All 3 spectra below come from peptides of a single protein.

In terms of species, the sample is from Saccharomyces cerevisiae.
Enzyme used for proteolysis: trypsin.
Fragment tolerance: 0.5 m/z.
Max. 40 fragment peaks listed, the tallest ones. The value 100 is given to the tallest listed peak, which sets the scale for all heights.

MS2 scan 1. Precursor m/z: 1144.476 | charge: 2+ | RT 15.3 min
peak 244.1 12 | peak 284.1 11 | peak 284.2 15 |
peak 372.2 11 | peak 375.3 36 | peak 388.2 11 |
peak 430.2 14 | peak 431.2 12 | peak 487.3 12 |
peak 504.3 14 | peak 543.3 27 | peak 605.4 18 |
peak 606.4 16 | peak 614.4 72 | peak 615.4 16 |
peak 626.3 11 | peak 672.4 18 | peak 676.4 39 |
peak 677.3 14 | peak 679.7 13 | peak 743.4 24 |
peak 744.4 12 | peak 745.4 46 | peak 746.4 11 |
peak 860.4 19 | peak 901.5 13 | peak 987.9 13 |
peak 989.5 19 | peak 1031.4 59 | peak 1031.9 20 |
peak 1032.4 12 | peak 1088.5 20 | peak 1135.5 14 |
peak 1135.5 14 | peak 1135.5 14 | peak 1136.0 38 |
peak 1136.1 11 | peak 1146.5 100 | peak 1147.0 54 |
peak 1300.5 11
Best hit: LLSGNEMDEYDDDDATELDK, 0.99
What each peak is:
y2-H2O 244.1
y3 375.3
y4-NH3 487.3
y4 504.3
y5 605.4
b6 614.4
b6 isotope 615.4
y6 676.4
y6 isotope 677.3
b7 745.4
b7 isotope 746.4
b8 860.4
y17 2+ 987.9
b9 989.5
y18 2+ 1031.4

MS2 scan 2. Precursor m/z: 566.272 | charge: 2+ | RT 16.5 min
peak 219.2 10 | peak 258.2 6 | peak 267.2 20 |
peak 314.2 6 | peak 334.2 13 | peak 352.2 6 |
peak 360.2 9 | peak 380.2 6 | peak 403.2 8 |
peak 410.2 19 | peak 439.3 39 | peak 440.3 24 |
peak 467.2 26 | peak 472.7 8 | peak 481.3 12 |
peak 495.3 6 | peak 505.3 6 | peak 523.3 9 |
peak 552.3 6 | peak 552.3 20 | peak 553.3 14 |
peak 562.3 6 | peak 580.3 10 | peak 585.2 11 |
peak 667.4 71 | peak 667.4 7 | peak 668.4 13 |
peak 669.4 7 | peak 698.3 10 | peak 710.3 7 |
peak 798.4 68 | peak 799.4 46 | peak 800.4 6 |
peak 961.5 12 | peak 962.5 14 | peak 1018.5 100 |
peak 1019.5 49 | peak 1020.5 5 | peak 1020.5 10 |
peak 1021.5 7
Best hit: IGYMDLYEK, 0.99
What each peak is:
y2-H2O 258.2
b3 334.2
y3 439.3
y7 2+ 481.3
y4 552.3
b5-H2O 562.3
b5 580.3
y5 667.4
y6 798.4
y7 961.5
y8 1018.5
y8 isotope 1019.5

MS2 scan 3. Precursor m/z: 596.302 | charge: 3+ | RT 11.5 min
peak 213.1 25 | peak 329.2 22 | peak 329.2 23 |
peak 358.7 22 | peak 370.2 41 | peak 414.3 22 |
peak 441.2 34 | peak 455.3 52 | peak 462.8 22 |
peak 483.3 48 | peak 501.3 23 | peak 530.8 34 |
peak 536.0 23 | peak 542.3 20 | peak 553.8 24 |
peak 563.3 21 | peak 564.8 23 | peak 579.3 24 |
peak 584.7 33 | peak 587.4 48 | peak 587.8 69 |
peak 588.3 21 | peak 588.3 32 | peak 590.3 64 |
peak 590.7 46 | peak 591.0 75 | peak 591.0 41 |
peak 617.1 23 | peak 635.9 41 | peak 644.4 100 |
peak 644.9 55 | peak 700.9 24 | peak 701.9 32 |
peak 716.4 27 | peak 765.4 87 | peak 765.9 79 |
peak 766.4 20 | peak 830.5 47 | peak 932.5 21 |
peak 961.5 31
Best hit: QEELLNTNEEGINRK, 0.99
What each peak is:
y9 2+ or y4 530.8
y5 587.4
prec-H2O 3+ 590.7
y11 2+ 644.4
y12 2+ 700.9
y6 716.4
y13 2+ 765.4

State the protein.
Chromatin structure-remodeling complex protein RSC58 (RSC58, Q07979).

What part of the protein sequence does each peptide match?
LLSGNEMDEYDDDDATELDK (155-174), IGYMDLYEK (314-322), QEELLNTNEEGINRK (329-343).

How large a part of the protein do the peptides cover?
The sequence coverage is 44 of 502 residues, equal to 9%.